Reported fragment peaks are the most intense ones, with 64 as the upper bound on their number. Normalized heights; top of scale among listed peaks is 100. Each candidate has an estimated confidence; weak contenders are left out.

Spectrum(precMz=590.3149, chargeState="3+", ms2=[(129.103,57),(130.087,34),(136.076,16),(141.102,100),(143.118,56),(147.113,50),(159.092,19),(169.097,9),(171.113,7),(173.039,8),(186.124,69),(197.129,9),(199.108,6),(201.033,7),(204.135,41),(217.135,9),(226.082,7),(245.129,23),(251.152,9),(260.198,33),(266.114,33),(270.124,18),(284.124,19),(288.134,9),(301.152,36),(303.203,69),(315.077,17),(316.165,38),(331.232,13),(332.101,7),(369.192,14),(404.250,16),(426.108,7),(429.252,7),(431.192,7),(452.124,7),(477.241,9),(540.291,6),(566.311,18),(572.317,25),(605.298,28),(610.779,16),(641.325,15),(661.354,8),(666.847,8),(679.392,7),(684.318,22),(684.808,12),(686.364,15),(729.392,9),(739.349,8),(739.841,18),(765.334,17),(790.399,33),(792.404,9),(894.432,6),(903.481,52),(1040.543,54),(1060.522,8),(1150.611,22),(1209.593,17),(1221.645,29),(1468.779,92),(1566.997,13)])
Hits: {"(cam)-KDPFALHLENSEALK": "80%", "K(cam)DPFALHLENSEALK": "10%"}
Same sequence; the site is what is uncertain.
Neutral mass: 1767.923 Da
Fragment assignments (best match): 129.103 -> y1-H2O; 130.087 -> y1-NH3; 147.113 -> y1; 186.124 -> b1; 260.198 -> y2; 284.124 -> b2-NH3; 301.152 -> b2; 316.165 -> internal-PFA; 331.232 -> y3; 429.252 -> internal-PFAL; 431.192 -> internal-DPFA; 566.311 -> internal-PFALH; 661.354 -> y6; 679.392 -> internal-PFALHL; 686.364 -> y12²⁺; 729.392 -> b6; 790.399 -> y7; 792.404 -> y14²⁺; 903.481 -> y8; 1040.543 -> y9; 1468.779 -> y13

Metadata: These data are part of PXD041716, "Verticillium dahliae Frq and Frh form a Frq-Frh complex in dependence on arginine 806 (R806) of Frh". Sample organism: Verticillium dahliae JR2. The sample: strain: JR2; material: mycelium; medium: simulated xylem medium; time: 2 days; extract: GFP pull-down eluate. Proteins were subjected to digestion with trypsin. The mass spectrometer used for acquisition was Q Exactive HF. Note that fragments of known charge are reported as if singly charged.